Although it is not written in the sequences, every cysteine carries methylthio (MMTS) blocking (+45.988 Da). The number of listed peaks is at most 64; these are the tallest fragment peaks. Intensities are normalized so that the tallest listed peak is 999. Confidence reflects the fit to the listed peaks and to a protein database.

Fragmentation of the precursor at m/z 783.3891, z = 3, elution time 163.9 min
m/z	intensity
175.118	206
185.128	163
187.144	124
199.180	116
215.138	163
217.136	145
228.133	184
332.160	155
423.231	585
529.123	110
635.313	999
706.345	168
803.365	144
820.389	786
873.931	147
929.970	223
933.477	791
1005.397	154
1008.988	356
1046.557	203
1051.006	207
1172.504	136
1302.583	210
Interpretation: AIM(ox)SALDNFSTLILNAPDFTR plus a sodium ion in place of a proton (+21.982 Da), site not determined (90%)
From protein: Uridine permease (FUI1, P38196) | Location: 335-355 | Neutral mass: 2347.145 Da
Peak annotations: y1+ 175.118; b2+ 185.128; int TL-CO 187.144; int TL 215.138; int LN 228.133; b3+ 332.160; y3+ 423.231; y5+ 635.313; y6+ 706.345; y7-NH3+ 803.365; y7+ 820.389; y16++ 929.970; y8+ 933.477; y18++ 1008.988; y9+ 1046.557; b11-NH3+ 1172.504; b12+ 1302.583

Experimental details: The sample was taken from Saccharomyces cerevisiae. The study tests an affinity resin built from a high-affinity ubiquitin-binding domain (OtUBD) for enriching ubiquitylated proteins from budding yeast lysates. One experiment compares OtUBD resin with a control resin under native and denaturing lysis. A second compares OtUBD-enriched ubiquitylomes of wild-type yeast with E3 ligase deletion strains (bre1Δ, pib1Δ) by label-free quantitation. Protein digestion was performed with trypsin. Measurements were performed with Q Exactive as the instrument.